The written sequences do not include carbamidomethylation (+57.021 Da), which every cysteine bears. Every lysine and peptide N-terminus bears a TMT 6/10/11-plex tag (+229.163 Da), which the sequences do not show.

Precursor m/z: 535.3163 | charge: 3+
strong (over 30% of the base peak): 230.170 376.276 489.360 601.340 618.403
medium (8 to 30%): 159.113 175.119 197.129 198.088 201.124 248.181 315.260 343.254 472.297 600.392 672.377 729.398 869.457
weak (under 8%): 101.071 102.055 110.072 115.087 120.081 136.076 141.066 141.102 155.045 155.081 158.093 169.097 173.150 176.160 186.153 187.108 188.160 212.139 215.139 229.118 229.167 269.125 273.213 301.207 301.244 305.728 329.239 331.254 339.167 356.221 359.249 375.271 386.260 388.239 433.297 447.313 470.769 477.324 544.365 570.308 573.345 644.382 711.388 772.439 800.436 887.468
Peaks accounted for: {"102.055": "imm. E", "159.113": "int(SV-CO)", "169.097": "int(SV-H2O)", "187.108": "int(SV)", "201.124": "int(VE-CO)", "229.118": "int(VE)", "230.170": "intact tag", "315.260": "a1+", "343.254": "b1+", "359.249": "y1-NH3+", "376.276": "y1+", "472.297": "b2+", "489.360": "y2+", "573.345": "a3+", "600.392": "y3-H2O+", "601.340": "b3+", "618.403": "y3+", "644.382": "a4+", "672.377": "b4+", "711.388": "b5-H2O+", "729.398": "b5+", "772.439": "a6+", "800.436": "b6+", "869.457": "b7-H2O+", "887.468": "b7+"}
Peptide matches:
1. LEEAGASVELK (0.99)
Mods: only the fixed ones
Observed mass: 1602.927 Da

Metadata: Protease used: trypsin. Acquisition details: instrument Q Exactive HF, fragmentation HCD.